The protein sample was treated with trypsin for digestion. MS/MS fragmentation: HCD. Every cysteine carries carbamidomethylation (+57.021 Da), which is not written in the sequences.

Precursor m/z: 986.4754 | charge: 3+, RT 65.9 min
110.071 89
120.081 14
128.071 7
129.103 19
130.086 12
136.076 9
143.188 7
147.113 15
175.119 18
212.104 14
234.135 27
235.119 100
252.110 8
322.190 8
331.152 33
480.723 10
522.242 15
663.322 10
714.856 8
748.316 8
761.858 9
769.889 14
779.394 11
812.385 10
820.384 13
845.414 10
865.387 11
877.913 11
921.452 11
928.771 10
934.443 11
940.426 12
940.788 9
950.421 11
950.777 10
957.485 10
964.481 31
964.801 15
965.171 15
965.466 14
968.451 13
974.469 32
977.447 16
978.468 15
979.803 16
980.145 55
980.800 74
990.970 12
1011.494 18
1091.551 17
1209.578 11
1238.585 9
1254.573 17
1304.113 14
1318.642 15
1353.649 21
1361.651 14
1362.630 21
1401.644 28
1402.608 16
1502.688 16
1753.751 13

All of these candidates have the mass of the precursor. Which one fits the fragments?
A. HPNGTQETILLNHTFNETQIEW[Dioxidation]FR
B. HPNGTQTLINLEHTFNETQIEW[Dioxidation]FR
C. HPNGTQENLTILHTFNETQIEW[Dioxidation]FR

A (HPNGTQETILLNHTFNETQIEW[Dioxidation]FR). Series b and y, matched ions: 13 for A, 10 for B and 10 for C.

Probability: 0.85
Peak assignments:
b2	235.119
H immonium	110.071
precursor-NH3+++	980.800
b3-H2O	331.152
y10	1401.644
y22-NH3++	1353.649
y7	1011.494
y1	175.119
b10	1091.551
y9	1254.573
y11	1502.688
b9	978.468
b22++	1318.642
b14-H2O++	769.889
PN internal	212.104
b17-NH3++	965.466
F immonium	120.081
y12++	820.384
b8	865.387
b21++	1209.578
b9-H2O++	480.723
y23+++	940.788
y2	322.190
NH internal	252.110